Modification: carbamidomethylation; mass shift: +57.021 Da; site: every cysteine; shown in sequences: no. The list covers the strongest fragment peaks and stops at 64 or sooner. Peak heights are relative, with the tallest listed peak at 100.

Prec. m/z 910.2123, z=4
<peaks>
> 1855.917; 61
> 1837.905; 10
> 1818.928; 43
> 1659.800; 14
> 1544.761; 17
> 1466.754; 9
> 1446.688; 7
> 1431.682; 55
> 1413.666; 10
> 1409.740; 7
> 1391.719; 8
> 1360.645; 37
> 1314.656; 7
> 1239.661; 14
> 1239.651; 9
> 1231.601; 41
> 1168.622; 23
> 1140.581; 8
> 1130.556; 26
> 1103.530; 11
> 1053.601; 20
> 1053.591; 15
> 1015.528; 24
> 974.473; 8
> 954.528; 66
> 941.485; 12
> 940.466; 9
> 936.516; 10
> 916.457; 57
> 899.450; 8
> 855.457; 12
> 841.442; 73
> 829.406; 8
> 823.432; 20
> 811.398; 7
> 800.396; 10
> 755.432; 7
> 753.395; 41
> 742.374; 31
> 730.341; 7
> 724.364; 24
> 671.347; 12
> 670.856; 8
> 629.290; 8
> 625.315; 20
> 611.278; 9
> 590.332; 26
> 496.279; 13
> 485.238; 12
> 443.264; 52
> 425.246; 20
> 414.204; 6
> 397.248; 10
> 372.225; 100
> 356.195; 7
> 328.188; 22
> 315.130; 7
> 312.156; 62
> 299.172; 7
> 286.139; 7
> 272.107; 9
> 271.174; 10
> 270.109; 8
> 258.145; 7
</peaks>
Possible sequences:
1) VAGADAGSLVLVDATSGAGGLPVDIAETDVYYFAPQK (0.99)
Modifications: none
Chemical formula: C163H253N39O55
Calculated mass: 3636.8199 Da
Error: +0.0 ppm
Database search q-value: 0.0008
Protein match: Phosphoserine aminotransferase (serC2, A0ABY3Z034)
Position in protein: 160-196
Species: Streptomyces rimosus
What each peak is:
<peaks>
> 1855.917; 61 y(16)
> 1837.905; 10 y(16)-H2O
> 1818.928; 43 unassigned
> 1659.800; 14 y(14)
> 1544.761; 17 y(13)
> 1466.754; 9 b(17)-H2O
> 1446.688; 7 unassigned
> 1431.682; 55 y(12)
> 1413.666; 10 y(12)-H2O
> 1409.740; 7 b(16)-H2O
> 1391.719; 8 unassigned
> 1360.645; 37 y(11)
> 1314.656; 7 unassigned
> 1239.661; 14 b(14)
> 1239.651; 9 unassigned
> 1231.601; 41 y(10)
> 1168.622; 23 b(13)
> 1140.581; 8 unassigned
> 1130.556; 26 y(9)
> 1103.530; 11 unassigned
> 1053.601; 20 unassigned
> 1053.591; 15 b(12)
> 1015.528; 24 y(8)
> 974.473; 8 unassigned
> 954.528; 66 b(11)
> 941.485; 12 unassigned
> 940.466; 9 unassigned
> 936.516; 10 b(11)-H2O
> 916.457; 57 y(7)
> 899.450; 8 unassigned
> 855.457; 12 unassigned
> 841.442; 73 b(10)
> 829.406; 8 unassigned
> 823.432; 20 b(10)-H2O
> 811.398; 7 unassigned
> 800.396; 10 unassigned
> 755.432; 7 unassigned
> 753.395; 41 y(6)
> 742.374; 31 b(9)
> 730.341; 7 unassigned
> 724.364; 24 b(9)-H2O
> 671.347; 12 unassigned
> 670.856; 8 unassigned
> 629.290; 8 b(8)
> 625.315; 20 unassigned
> 611.278; 9 b(8)-H2O
> 590.332; 26 y(5)
> 496.279; 13 int. PVDIA
> 485.238; 12 b(6)
> 443.264; 52 y(4)
> 425.246; 20 unassigned
> 414.204; 6 b(5)
> 397.248; 10 unassigned
> 372.225; 100 y(3)
> 356.195; 7 unassigned
> 328.188; 22 int. LVD
> 315.130; 7 int. AGAD
> 312.156; 62 int. PVD
> 299.172; 7 b(4)
> 286.139; 7 int. VDA
> 272.107; 9 unassigned
> 271.174; 10 unassigned
> 270.109; 8 unassigned
> 258.145; 7 y(2)-NH3
</peaks>

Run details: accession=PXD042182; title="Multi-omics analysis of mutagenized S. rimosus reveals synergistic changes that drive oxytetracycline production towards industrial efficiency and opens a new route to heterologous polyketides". Sample from Streptomyces rimosus subsp. rimosus. Conditions of this sample: material: cells. Proteins were proteolysed with trypsin. Which instrument? Q Exactive HF. These are deconvoluted peaks, so an ion of higher charge, the precursor included, can appear at its 1+ m/z.